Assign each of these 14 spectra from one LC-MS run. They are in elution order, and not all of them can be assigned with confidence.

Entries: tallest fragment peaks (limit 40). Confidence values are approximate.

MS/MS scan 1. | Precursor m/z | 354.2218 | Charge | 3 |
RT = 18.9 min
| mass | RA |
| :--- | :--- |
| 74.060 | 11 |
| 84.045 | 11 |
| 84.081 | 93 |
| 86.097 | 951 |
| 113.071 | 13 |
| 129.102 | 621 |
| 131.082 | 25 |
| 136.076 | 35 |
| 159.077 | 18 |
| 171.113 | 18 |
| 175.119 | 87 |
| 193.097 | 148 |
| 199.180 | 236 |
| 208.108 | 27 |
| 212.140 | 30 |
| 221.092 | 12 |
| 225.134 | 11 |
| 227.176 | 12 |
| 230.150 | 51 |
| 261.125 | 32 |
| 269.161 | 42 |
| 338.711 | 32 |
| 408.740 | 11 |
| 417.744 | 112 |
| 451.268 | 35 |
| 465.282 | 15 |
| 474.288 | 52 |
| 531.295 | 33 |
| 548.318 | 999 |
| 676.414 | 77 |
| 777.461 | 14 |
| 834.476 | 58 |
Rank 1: IIGTKPYIR
Confidence: 99%
Precursor error: -0.5 ppm; Matched intensity: 77%; Bond coverage: 7 of 8; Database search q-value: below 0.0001; Taxon: Sordaria macrospora; Precursor neutral mass: 1059.644 Da
Assigned peaks:
imm. T 74.060
imm. K-NH3 84.081
imm. L/I 86.097
internal-GT-CO 131.082
imm. Y 136.076
internal-GT 159.077
internal-IG 171.113
y1 175.119
a2 199.180
internal-TK-H2O 212.140
b2 227.176
internal-TK 230.150
internal-PY 261.125
y5^2 338.711
y7-H2O^2 408.740
y7^2 417.744
y3 451.268
y8-H2O^2 465.282
y8^2 474.288
y4-NH3 531.295
y4 548.318
y5 676.414
y6 777.461
y7 834.476

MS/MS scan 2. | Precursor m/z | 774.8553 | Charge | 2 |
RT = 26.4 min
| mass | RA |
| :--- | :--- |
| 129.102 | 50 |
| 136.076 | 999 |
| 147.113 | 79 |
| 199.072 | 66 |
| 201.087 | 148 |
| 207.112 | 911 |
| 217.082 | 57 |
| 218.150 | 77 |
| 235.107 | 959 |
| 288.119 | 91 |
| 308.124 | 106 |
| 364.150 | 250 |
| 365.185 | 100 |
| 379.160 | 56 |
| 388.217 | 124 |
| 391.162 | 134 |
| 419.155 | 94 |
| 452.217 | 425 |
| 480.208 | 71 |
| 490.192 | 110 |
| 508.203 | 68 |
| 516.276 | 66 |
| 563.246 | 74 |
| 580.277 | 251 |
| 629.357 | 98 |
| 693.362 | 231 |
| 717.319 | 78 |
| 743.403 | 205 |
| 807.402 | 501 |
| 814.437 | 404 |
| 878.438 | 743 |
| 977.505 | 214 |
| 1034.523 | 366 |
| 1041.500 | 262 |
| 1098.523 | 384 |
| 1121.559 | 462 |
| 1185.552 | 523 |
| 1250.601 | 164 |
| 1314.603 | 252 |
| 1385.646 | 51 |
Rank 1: YAESGYANLQSM[+15.9949]AK
Confidence: 99%
Precursor error: +2.2 ppm; Matched intensity: 97%; Bond coverage: 13 of 13; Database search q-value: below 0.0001; Taxon: Sordaria macrospora; Precursor neutral mass: 1547.696 Da
Assigned peaks:
y1-H2O 129.102
imm. Y 136.076
y1 147.113
internal-ES-H2O 199.072
internal-AE 201.087
a2 207.112
internal-ES 217.082
y2 218.150
b2 235.107
internal-AES 288.119
internal-SGY 308.124
b3 364.150
y3 365.185
internal-SGYA 379.160
y4-CH4SO 388.217
y4 452.217
a5 480.208
b5-H2O 490.192
b5 508.203
y5-CH4SO 516.276
y5-NH3 563.246
y5 580.277
y6-CH4SO 629.357
y6 693.362
y7-CH4SO 743.403
y7 807.402
y8-CH4SO 814.437
y8 878.438
y9-CH4SO 977.505
y10-CH4SO 1034.523
y9 1041.500
y10 1098.523
y11-CH4SO 1121.559
y11 1185.552
y12-CH4SO 1250.601
y12 1314.603
y13 1385.646

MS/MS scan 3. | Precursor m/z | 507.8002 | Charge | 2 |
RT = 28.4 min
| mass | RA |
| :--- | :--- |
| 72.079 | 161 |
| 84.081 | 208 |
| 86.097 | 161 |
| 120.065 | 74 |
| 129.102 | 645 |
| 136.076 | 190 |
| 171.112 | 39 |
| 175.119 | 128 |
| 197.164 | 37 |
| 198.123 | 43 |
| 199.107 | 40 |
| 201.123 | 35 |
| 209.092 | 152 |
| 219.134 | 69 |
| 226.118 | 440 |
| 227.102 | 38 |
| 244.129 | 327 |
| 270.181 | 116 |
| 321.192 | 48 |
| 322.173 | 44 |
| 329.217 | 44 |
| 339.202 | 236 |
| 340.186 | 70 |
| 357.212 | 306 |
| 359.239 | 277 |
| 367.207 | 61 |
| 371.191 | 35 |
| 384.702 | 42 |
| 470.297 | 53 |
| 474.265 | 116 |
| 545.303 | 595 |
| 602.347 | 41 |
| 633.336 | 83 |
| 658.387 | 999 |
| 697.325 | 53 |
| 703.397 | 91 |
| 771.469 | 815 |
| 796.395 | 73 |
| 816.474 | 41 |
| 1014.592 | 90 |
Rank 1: DKLIADAIR
Confidence: 99%
Precursor error: -1.1 ppm; Matched intensity: 69%; Bond coverage: 6 of 8; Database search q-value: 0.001; Taxon: Sordaria macrospora; Precursor neutral mass: 1013.586 Da
Assigned peaks:
imm. K-NH3 84.081
imm. L/I 86.097
y1 175.119
b2-H2O 226.118
b2-NH3 227.102
b2 244.129
a3 329.217
b3-H2O 339.202
b3-NH3 340.186
b3 357.212
y3 359.239
internal-IADA 371.191
b4 470.297
y4 474.265
y5 545.303
y6 658.387
y7 771.469
prec 1014.592

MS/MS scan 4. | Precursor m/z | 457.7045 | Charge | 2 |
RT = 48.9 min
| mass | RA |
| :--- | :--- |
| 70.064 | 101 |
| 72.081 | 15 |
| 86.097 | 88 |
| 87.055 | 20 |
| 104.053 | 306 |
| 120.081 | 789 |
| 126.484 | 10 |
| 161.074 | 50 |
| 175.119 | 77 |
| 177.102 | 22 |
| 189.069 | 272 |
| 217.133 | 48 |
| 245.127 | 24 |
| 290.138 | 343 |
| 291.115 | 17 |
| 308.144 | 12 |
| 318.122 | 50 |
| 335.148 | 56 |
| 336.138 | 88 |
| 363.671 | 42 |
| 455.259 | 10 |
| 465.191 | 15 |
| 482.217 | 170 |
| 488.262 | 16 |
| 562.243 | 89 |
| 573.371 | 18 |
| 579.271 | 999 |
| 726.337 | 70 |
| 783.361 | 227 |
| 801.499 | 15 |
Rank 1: MGFPFC[+57.0215]R
Confidence: 99%
Precursor error: +0.6 ppm; Matched intensity: 93%; Bond coverage: 6 of 6; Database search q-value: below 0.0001; Taxon: Sordaria macrospora; Precursor neutral mass: 913.394 Da
Assigned peaks:
imm. P 70.064
imm. M 104.053
imm. F 120.081
a2 161.074
y1 175.119
b2 189.069
internal-FP-CO 217.133
internal-FP 245.127
y4^2 290.138
a3 308.144
y2 335.148
b3 336.138
y5^2 363.671
y3-NH3 465.191
y3 482.217
b5-H2O 562.243
y4 579.271
y5 726.337
y6 783.361

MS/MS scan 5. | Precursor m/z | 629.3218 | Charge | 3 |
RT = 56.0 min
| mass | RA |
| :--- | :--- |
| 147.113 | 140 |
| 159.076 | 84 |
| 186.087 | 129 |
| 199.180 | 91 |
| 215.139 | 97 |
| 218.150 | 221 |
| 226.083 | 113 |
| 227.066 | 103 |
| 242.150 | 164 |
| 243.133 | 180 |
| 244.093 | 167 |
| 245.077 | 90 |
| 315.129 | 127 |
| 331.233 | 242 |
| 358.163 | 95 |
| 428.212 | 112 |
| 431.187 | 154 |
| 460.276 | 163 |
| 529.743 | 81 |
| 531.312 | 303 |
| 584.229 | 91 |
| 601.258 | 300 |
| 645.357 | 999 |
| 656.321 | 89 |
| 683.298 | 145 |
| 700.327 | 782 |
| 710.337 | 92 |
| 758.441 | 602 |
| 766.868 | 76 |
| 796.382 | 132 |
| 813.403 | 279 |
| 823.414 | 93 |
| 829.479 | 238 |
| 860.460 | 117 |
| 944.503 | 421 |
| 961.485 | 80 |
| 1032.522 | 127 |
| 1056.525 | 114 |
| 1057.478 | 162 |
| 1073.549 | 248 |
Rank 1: NENKDVLEDALNAELAK
Confidence: 99%
Precursor error: +0.4 ppm; Matched intensity: 84%; Bond coverage: 13 of 16; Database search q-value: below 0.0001; Taxon: Sordaria macrospora; Precursor neutral mass: 1884.944 Da
Assigned peaks:
y1 147.113
internal-NA 186.087
internal-LE-CO 215.139
y2 218.150
b2-H2O 226.083
b2-NH3 227.066
internal-LE 243.133
b2 244.093
internal-ED 245.077
internal-NAE 315.129
y3 331.233
internal-LED 358.163
internal-LNAE 428.212
y4 460.276
y5 531.312
b5-NH3 584.229
b5 601.258
y6 645.357
b6-NH3 683.298
b6 700.327
y7 758.441
b7-NH3 796.382
b7 813.403
y8 829.479
y9 944.503
y10-NH3 1056.525
b9 1057.478
y10 1073.549

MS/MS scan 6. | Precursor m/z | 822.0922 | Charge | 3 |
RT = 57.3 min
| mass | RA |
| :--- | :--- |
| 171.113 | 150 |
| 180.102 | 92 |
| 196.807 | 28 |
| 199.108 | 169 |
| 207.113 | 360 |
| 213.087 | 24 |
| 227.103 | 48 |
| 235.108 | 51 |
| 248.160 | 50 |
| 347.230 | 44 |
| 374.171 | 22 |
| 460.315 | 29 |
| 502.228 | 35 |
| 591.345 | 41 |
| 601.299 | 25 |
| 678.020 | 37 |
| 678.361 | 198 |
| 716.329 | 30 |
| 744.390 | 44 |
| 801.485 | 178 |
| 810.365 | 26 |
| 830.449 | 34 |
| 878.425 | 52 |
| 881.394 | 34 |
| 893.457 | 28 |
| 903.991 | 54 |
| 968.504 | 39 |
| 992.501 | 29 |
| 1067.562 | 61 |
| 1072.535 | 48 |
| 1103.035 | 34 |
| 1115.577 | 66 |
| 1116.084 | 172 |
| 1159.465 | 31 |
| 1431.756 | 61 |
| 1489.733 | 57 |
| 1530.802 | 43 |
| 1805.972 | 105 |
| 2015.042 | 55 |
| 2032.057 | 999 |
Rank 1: SFPTPEFQVDENKDKLEIVTK
Confidence: 90%
Precursor error: +0.6 ppm; Matched intensity: 67%; Bond coverage: 7 of 20; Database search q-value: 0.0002; Taxon: Sordaria macrospora; Precursor neutral mass: 2463.255 Da
Assigned peaks:
internal-PT-CO 171.113
internal-PT 199.108
a2 207.113
internal-PE 227.103
b2 235.108
y2 248.160
y3 347.230
internal-PEF 374.171
y4 460.315
internal-PEFQ 502.228
internal-PEFQV 601.299
internal-PEFQVD 716.329
y19^2 1115.577
y19^2 M+1 1116.084
y12 1431.756
y15 1805.972
y17-NH3 2015.042
y17 2032.057

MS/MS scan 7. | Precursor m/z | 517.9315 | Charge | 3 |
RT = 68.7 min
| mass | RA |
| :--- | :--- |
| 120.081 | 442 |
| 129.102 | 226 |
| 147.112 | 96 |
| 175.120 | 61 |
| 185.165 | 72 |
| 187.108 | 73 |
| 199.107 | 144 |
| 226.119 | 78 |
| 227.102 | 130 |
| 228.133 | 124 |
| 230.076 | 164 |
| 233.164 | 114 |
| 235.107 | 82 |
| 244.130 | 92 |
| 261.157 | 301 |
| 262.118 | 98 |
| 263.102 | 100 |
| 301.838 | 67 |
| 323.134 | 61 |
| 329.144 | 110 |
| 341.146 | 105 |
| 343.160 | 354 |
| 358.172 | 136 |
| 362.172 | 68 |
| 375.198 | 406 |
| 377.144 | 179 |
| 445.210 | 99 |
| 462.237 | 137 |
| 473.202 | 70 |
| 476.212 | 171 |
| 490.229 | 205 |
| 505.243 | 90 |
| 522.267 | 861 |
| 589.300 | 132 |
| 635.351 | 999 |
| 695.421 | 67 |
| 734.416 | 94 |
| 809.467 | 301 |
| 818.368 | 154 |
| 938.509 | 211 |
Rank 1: LNDFVNDVIFNNK
Confidence: 99%
Precursor error: -0.2 ppm; Matched intensity: 79%; Bond coverage: 10 of 12; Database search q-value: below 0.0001; Taxon: Sordaria macrospora; Precursor neutral mass: 1550.773 Da
Assigned peaks:
imm. F 120.081
y1-H2O 129.102
y1 147.112
b2 228.133
internal-ND 230.076
internal-DF-CO 235.107
y2-NH3 244.130
y2 261.157
internal-FN 262.118
internal-DF 263.102
internal-VND 329.144
b3 343.160
y3-NH3 358.172
internal-DFV 362.172
y3 375.198
internal-NDF 377.144
a4 462.237
b4-NH3 473.202
internal-NDFV 476.212
b4 490.229
y4-NH3 505.243
y4 522.267
b5 589.300
y5 635.351
y6 734.416
b7 818.368

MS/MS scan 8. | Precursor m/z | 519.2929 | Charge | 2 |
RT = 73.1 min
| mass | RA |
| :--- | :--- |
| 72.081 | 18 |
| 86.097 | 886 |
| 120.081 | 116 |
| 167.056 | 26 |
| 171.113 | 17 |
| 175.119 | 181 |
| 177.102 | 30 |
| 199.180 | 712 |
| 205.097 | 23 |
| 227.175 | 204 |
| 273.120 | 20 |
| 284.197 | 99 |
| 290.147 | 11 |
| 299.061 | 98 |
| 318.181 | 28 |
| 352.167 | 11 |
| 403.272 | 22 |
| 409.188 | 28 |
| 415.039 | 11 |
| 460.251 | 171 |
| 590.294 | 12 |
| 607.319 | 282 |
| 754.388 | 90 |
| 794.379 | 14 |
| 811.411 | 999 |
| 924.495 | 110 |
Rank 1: LLGFFGIDR
Confidence: 99%
Precursor error: +0.7 ppm; Matched intensity: 96%; Bond coverage: 7 of 8; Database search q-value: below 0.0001; Taxon: Sordaria macrospora; Precursor neutral mass: 1036.571 Da
Assigned peaks:
imm. L/I 86.097
imm. F 120.081
internal-LG 171.113
y1 175.119
internal-GF-CO 177.102
a2 199.180
internal-GF 205.097
b2 227.175
y2-NH3 273.120
b3 284.197
y2 290.147
internal-LGF 318.181
internal-GFF 352.167
internal-GFFG 409.188
y4 460.251
y5-NH3 590.294
y5 607.319
y6 754.388
y7-NH3 794.379
y7 811.411
y8 924.495

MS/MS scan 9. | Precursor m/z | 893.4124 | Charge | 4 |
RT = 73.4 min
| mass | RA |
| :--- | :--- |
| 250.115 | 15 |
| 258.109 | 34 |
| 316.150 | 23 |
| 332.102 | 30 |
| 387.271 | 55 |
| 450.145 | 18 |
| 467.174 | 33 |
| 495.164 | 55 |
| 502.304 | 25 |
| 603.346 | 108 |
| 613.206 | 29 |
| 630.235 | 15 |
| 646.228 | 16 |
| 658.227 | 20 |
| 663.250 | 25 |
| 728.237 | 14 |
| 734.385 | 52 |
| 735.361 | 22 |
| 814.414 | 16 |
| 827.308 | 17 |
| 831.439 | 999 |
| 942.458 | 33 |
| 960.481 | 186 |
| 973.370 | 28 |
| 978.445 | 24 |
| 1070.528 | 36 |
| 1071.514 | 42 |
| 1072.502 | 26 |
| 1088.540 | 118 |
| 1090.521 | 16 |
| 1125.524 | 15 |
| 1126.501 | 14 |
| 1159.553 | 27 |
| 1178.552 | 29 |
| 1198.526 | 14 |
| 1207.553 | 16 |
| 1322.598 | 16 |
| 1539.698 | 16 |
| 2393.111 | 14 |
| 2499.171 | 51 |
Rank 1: GC[+57.0215]NYYSVEVSGPGADLHSGVFGGTAQEPMTDLVR
Confidence: 90%
Precursor error: +0.4 ppm; Matched intensity: 81%; Bond coverage: 11 of 33; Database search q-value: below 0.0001; Taxon: Sordaria macrospora; Precursor neutral mass: 3569.620 Da
Assigned peaks:
internal-QE 258.109
internal-SVE 316.150
b3 332.102
y3 387.271
b4 495.164
y5 603.346
a5 630.235
b5 658.227
b6-NH3 728.237
y6 734.385
y7-NH3 814.414
b7-NH3 827.308
y7 831.439
y8 960.481
b8 973.370
y9-H2O 1070.528
y9-NH3 1071.514
y9 1088.540
y25 2499.171

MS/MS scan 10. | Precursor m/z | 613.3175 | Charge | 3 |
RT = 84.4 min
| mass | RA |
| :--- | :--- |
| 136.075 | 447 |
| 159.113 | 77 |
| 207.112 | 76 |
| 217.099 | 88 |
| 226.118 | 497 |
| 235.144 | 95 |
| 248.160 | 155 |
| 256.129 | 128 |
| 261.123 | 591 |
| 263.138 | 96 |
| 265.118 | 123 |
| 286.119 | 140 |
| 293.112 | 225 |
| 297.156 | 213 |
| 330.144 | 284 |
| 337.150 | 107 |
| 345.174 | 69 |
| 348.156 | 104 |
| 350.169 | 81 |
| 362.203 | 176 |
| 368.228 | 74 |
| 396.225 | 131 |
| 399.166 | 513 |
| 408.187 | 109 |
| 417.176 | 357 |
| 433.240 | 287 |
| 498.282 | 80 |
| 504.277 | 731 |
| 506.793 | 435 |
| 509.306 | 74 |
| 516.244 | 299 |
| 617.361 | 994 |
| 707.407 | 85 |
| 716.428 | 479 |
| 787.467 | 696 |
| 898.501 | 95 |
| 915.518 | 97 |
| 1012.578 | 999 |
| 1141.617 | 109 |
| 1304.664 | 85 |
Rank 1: [+42.0106]-AFSSVYEPQAVLAANTK
Confidence: 99%
Precursor error: +2.7 ppm; Matched intensity: 86%; Bond coverage: 12 of 16; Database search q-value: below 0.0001; Taxon: Sordaria macrospora; Precursor neutral mass: 1836.931 Da
Assigned peaks:
imm. Y 136.075
internal-PQ 226.118
internal-VY-CO 235.144
y2 248.160
b2 261.123
internal-VY 263.138
internal-YE-CO 265.118
internal-YE 293.112
internal-PQA 297.156
b3-H2O 330.144
y3-NH3 345.174
b3 348.156
internal-SVY 350.169
y3 362.203
internal-PQAV 396.225
b4-H2O 417.176
y4 433.240
y10-NH3^2 498.282
y5 504.277
y10^2 506.793
internal-PQAVL 509.306
b5-H2O 516.244
y6 617.361
y7 716.428
y8 787.467
y9-NH3 898.501
y9 915.518
y10 1012.578
y11 1141.617

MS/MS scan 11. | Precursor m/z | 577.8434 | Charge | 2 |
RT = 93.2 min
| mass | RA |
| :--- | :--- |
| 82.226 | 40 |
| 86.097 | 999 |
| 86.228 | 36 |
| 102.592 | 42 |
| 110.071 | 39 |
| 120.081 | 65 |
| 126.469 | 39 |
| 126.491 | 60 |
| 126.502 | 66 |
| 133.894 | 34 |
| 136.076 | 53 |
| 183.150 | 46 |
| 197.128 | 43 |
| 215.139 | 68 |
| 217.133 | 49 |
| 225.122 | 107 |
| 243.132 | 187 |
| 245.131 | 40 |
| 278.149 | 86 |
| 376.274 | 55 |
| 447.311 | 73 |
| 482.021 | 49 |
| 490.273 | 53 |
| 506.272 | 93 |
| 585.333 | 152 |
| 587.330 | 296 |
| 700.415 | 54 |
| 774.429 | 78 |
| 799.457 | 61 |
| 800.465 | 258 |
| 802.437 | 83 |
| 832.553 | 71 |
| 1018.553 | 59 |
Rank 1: [+42.0106]-SLITLPAELR
Confidence: 90%
Precursor error: +1.4 ppm; Matched intensity: 45%; Bond coverage: 3 of 9; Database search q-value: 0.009; Taxon: Sordaria macrospora; Precursor neutral mass: 1153.672 Da
Assigned peaks:
imm. L/I 86.097
a2 215.139
b2-H2O 225.122
b2 243.132
y5 585.333
y7 799.457

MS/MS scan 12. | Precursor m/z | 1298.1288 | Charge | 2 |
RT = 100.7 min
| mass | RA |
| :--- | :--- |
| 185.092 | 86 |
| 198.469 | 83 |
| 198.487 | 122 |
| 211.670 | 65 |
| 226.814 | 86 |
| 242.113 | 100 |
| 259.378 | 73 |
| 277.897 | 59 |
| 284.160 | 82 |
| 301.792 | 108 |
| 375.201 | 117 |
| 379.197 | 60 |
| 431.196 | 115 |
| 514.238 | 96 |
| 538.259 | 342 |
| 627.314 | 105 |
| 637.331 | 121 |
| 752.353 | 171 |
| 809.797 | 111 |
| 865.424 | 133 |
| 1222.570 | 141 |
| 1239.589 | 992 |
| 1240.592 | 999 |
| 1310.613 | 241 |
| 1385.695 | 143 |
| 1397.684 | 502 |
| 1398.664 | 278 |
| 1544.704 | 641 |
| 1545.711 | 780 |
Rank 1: TTGFPSVM[+15.9949]TIFSAPNYLDVYNNK
Confidence: 90%
Precursor error: +2.6 ppm; Matched intensity: 58%; Bond coverage: 7 of 22; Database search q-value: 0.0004; Taxon: Sordaria macrospora; Precursor neutral mass: 2594.243 Da
Assigned peaks:
b2-H2O 185.092
b3-H2O 242.113
internal-PSV 284.160
y3 375.201
internal-PSVM[+15.9949] 431.196
y4 538.259
y5 637.331
y6 752.353
y10-NH3 1222.570
y10 1239.589
y10 M+1 1240.592
y11 1310.613
y12 1397.684

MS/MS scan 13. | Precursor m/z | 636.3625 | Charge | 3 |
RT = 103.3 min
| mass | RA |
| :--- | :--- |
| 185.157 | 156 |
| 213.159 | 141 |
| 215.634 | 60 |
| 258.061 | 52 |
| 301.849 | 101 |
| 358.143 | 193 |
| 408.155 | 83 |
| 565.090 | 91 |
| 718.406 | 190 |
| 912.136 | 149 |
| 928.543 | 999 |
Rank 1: LVLVFPYM[+15.9949]PLTLESLR
Confidence: 60%
Precursor neutral mass: 1906.066 Da
Assigned peaks:
b2 213.159
y6 718.406
y8 928.543

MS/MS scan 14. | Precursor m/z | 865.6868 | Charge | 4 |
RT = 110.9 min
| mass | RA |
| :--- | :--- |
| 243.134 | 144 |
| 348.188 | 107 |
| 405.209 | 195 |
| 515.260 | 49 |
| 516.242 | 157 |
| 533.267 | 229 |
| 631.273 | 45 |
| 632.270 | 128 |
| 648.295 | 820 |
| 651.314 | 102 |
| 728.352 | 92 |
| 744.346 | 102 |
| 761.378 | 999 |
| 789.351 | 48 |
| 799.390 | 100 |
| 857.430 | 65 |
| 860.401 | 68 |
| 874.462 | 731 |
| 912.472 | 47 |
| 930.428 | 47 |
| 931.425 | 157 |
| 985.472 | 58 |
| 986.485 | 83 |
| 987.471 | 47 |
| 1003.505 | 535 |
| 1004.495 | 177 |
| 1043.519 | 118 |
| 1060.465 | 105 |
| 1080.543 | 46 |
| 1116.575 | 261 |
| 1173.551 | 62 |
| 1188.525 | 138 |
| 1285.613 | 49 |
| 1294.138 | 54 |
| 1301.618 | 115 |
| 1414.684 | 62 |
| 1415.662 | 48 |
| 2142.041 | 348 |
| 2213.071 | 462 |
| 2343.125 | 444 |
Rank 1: STKLDDEAAEQLLGGAIKDADAMLEIIDQGNSK
Confidence: 99%
Precursor error: +2.7 ppm; Matched intensity: 81%; Bond coverage: 17 of 32; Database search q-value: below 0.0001; Taxon: Sordaria macrospora; Precursor neutral mass: 3458.718 Da
Assigned peaks:
internal-LE 243.134
y3 348.188
y4 405.209
y5-H2O 515.260
y5-NH3 516.242
y5 533.267
y6-NH3 631.273
y6 648.295
b12^2 651.314
y7-NH3 744.346
y7 761.378
b7 789.351
y8-NH3 857.430
b8 860.401
y8 874.462
b18-NH3^2 912.472
b9 931.425
y9-NH3 986.485
y9 1003.505
b10 1060.465
y10 1116.575
b11 1188.525
b12 1301.618
b13 1414.684
y13-H2O 1415.662
b21 2142.041
b22 2213.071

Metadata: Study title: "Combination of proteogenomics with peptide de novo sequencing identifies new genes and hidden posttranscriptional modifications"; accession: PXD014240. Sample: Sordaria macrospora. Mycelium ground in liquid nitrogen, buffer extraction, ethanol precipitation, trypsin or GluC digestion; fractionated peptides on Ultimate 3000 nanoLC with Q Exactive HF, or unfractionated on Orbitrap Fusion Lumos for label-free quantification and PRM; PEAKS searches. Recorded for this sample: strain: R19027 (wild type); genotype: wild type; genome: PRJNA391581; material: mycelium; time: 7 days; medium: BMM liquid medium; method: trypsin digestion, pH 8. Proteolysis was carried out with trypsin.